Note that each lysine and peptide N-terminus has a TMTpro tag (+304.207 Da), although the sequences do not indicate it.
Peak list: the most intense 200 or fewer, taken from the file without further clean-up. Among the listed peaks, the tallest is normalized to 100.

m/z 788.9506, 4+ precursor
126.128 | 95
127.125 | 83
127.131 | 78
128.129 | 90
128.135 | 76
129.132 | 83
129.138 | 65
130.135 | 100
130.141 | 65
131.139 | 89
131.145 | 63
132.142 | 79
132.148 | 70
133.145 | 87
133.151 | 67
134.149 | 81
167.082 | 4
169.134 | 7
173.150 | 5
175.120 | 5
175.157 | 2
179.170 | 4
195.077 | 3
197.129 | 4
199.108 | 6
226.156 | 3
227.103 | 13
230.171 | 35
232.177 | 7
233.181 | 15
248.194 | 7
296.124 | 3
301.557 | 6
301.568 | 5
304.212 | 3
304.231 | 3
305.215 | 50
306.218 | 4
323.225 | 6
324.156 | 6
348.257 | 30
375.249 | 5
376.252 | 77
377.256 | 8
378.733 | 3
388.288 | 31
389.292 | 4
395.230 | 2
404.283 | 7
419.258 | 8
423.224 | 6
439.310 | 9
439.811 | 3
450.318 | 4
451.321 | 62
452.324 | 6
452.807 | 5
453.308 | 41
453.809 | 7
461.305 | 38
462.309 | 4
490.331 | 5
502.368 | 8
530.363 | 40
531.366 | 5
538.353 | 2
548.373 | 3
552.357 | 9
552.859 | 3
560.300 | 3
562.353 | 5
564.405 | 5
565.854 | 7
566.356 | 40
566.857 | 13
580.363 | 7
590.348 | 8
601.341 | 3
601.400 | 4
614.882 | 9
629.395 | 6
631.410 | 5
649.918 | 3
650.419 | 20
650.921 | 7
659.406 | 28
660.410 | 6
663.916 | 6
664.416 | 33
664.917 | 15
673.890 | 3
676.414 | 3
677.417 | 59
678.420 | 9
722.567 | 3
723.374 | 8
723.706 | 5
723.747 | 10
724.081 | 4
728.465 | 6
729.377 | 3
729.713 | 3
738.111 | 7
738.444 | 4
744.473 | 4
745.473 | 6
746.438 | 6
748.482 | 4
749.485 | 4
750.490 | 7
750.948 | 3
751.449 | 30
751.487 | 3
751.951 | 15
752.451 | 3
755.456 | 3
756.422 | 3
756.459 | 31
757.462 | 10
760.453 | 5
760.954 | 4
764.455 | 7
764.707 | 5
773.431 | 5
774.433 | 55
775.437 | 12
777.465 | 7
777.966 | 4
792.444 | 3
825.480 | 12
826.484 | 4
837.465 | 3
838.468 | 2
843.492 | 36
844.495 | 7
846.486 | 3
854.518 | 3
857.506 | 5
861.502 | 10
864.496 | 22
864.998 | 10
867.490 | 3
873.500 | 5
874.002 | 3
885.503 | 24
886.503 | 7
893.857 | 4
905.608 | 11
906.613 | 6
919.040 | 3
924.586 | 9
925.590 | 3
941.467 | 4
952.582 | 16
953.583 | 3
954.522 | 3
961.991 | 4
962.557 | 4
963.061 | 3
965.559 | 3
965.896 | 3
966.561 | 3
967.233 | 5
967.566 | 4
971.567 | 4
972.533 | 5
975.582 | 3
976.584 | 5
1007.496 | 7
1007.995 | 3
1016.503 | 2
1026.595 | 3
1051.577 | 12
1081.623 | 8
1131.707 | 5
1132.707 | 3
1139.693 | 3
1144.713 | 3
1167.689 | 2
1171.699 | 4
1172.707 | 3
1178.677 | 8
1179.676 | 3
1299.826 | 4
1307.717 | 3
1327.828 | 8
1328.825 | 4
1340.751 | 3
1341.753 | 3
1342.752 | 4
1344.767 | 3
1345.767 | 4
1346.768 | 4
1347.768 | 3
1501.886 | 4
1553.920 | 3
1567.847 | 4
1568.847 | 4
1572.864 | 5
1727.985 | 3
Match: APKPEPVPEPKEPS[Phospho]PEK [99%]
Modifications: phosphorylation on S14 | Error: +1.8 ppm | Share of listed intensity explained: 76% | Protein match: Serine/arginine repetitive matrix protein 1 (Srrm1, Q52KI8) | Observed mass: 3151.773 Da | Residues whose order the peaks leave open: P4-E5, P8-E9, P10-E12, P13-S14
Matched peaks:
- 126.128: tag reporter
- 127.125: tag reporter
- 127.131: tag reporter
- 128.129: tag reporter
- 128.135: tag reporter
- 129.132: tag reporter
- 129.138: tag reporter
- 130.135: tag reporter
- 130.141: tag reporter
- 131.139: tag reporter
- 131.145: tag reporter
- 132.142: tag reporter
- 132.148: tag reporter
- 133.145: tag reporter
- 133.151: tag reporter
- 134.149: tag reporter
- 169.134: int. PV-CO
- 197.129: int. PV
- 199.108: int. PE-CO
- 227.103: int. PE
- 305.215: whole tag
- 306.218: whole tag iso1
- 324.156: int. PEP
- 348.257: a1
- 376.252: b1
- 377.256: b1 iso1
- 423.224: int. PEPV
- 451.321: y1
- 452.324: y1 iso1
- 453.308: b3²⁺
- 453.809: b3²⁺ iso1
- 502.368: int. PK-CO
- 530.363: int. PK
- 531.366: int. PK iso1
- 562.353: y2-H2O
- 566.356: b5²⁺
- 566.857: b5²⁺ iso1
- 580.363: y2
- 614.882: b6²⁺
- 659.406: y3-H2O
- 660.410: y3-H2O iso1
- 664.416: b7²⁺
- 664.917: b7²⁺ iso1
- 677.417: y3
- 678.420: y3 iso1
- 738.111: b12³⁺
- 738.444: b12³⁺ iso1
- 746.438: y4-H3PO4
- 751.449: y8-H3PO4²⁺
- 751.951: y8-H3PO4²⁺ iso1
- 752.451: y8-H3PO4²⁺ iso2
- 756.459: int. PKPE
- 757.462: int. PKPE iso1
- 764.455: parent-H3PO4⁴⁺
- 764.707: parent-H3PO4⁴⁺ iso1
- 777.465: b9²⁺
- 777.966: b9²⁺ iso1
- 843.492: y5-H3PO4
- 844.495: y5-H3PO4 iso1
- 864.496: y10-H3PO4²⁺
- 864.998: y10-H3PO4²⁺ iso1
- 885.503: int. PEPKE
- 886.503: int. PEPKE iso1
- 905.608: b3
- 906.613: b3 iso1
- 941.467: y5
- 952.582: int. PKPEPV
- 953.583: int. PKPEPV iso1
- 962.557: y12-H3PO4²⁺
- 963.061: y12-H3PO4²⁺ iso1
- 972.533: y6-H3PO4
- 1131.707: b5
- 1132.707: b5 iso1
- 1299.826: a7
- 1327.828: b7
- 1328.825: b7 iso1
- 1340.751: y15²⁺
- 1501.886: y8-H3PO4
- 1553.920: b9
- 1727.985: y10-H3PO4

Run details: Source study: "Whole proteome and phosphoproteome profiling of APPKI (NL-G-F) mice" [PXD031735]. Sample organism: Mus musculus. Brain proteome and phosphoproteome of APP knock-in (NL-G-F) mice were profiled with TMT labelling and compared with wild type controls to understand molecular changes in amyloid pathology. Recorded for this sample: material: brain. Digested with trypsin. The mass spectrometer used was Q Exactive HF, with HCD as the fragmentation method.